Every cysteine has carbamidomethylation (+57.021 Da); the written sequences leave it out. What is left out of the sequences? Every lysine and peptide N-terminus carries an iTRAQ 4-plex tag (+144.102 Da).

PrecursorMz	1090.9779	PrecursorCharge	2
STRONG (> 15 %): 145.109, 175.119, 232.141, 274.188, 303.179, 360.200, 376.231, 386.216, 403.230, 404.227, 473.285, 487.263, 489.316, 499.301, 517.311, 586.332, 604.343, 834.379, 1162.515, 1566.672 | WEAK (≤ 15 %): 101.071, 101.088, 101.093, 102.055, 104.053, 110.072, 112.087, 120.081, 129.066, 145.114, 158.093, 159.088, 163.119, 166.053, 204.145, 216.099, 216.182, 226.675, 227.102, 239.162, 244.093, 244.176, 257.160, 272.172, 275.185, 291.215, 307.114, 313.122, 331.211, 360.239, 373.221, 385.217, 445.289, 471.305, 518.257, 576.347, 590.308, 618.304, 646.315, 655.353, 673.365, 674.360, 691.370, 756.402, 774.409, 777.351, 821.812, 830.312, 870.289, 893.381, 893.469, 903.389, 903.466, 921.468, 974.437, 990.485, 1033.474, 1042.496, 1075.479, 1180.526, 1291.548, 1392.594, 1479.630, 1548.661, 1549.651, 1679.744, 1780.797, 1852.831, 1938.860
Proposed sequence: SATLSSTESTAS(+79.97)GMQDEVR (high, 98%)
Theoretical neutral mass: 2179.9426 Da
Error: -0.6 ppm
Organism: Mus musculus
Labelled peaks: 101.071 immonium Q, 102.055 immonium E, 104.053 immonium M, 112.087 immonium R-NH3, 145.109 cleaved tag, 158.093 y1-NH3, 175.119 y1, 204.145 a1, 216.099 internal QD-CO, 232.141 b1, 244.093 internal QD, 257.160 y2-NH3, 274.188 y2, 275.185 a2, 303.179 b2, 376.231 a3, 385.217 y3-H2O, 386.216 b3-H2O, 403.230 y3, 404.227 b3, 489.316 a4, 499.301 b4-H2O, 517.311 b4, 518.257 y4, 576.347 a5, 586.332 b5-H2O, 604.343 b5, 646.315 y5, 673.365 b6-H2O, 691.370 b6, 774.409 b7-H2O, 777.351 y6, 834.379 y7, 893.469 a8, 921.468 b8, 974.437 y9-H3PO4, 990.485 b9-H2O, 1075.479 y10-H3PO4, 1162.515 y11-H3PO4, 1291.548 y12-H3PO4, 1479.630 y14-H3PO4, 1566.672 y15-H3PO4, 1679.744 y16-H3PO4, 1780.797 y17-H3PO4

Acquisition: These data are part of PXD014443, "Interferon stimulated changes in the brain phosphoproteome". The sample under study is from Mus musculus. Recorded for this sample: material: primary astrocytes; extract: singly phosphorylated peptides; fraction: 2. Enzyme: trypsin. Data acquired on Q Exactive.